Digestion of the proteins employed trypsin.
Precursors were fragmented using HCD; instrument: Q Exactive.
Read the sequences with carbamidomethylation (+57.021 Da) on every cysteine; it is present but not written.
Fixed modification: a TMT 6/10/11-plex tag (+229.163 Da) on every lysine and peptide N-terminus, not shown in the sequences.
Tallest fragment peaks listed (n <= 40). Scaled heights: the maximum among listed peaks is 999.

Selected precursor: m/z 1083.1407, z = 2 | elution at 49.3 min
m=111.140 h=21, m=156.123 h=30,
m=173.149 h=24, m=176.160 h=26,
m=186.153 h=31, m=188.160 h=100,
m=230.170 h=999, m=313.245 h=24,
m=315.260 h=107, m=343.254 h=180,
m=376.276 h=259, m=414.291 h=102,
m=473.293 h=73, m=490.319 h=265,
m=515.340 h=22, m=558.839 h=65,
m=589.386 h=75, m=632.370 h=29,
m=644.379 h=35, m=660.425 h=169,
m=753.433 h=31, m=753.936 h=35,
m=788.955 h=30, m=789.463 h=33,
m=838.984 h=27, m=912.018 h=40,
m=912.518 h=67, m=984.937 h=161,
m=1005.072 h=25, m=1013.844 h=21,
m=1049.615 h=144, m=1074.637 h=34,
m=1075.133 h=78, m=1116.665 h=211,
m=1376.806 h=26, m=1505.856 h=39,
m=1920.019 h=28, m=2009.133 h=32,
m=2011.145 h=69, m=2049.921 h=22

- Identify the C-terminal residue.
  K, that is, lysine.

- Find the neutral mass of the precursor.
  By the relation M = (m/z − 1.00728) × 2, M is 2164.267 Da.

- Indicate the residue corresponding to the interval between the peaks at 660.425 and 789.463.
  The residue matching the gap of 129.038 is glutamate (E), residue mass 129.043.

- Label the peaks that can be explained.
  tag ion (230.170); a1 (315.260); b1 (343.254); y1 (376.276); b2 (414.291); y2-NH3 (473.293); y2 (490.319); b3 (515.340); b6²⁺ (558.839); y3 (589.386); b7²⁺ (632.370); b4 (644.379); y4 (660.425); b9²⁺ (753.433); b9²⁺ isotope (753.936); b10²⁺ (788.955); y5 (789.463); y12²⁺ (912.018); y12²⁺ isotope (912.518); y7 (1049.615); p-NH3²⁺ (1074.637); p-NH3²⁺ isotope (1075.133); b6 (1116.665); b8 (1376.806); b9 (1505.856)

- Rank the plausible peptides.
  IATEKDFLEAVNK (0.99)

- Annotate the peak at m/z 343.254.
  m/z 343.254, ion b1, the first residue (I), charge 1+.